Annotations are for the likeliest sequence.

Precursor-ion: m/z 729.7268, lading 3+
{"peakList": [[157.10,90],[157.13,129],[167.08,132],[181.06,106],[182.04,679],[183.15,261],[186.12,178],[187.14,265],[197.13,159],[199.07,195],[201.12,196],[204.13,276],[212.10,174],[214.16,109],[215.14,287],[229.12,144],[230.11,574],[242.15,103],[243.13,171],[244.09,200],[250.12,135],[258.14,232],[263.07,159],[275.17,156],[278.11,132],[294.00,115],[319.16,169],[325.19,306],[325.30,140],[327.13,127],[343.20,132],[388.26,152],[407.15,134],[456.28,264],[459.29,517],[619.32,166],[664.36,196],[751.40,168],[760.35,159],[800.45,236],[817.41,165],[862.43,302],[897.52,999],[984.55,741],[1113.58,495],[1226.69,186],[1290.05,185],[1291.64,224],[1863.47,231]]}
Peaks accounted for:
a2	187.14
b2-H2O	197.13
internal-EV-CO	201.12
internal-PN	212.10
internal-QI-CO	214.16
b2	215.14
internal-EV	229.12
internal-TQ	230.11
internal-QI	242.15
internal-LE	243.13
internal-NE	244.09
internal-YN-CO	250.12
y2-NH3	258.14
y2	275.17
internal-YN	278.11
b3-H2O	325.19
b3	343.20
y3	388.26
internal-YNE	407.15
b4	456.28
y4	459.29
y7	800.45
b7	862.43
y8	897.52
y9	984.55
y10	1113.58
y11	1226.69
Best candidate: ITQIYNEVLESPNNIALQK
Probability: 99%
Competing matches: n/a
Molecular formula: C97H159N25O32
Matched intensity: 64%
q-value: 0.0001

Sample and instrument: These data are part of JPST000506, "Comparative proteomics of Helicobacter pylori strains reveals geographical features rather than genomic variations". Experimental condition: organism: Helicobacter pylori. Enzymatic digestion was performed using trypsin.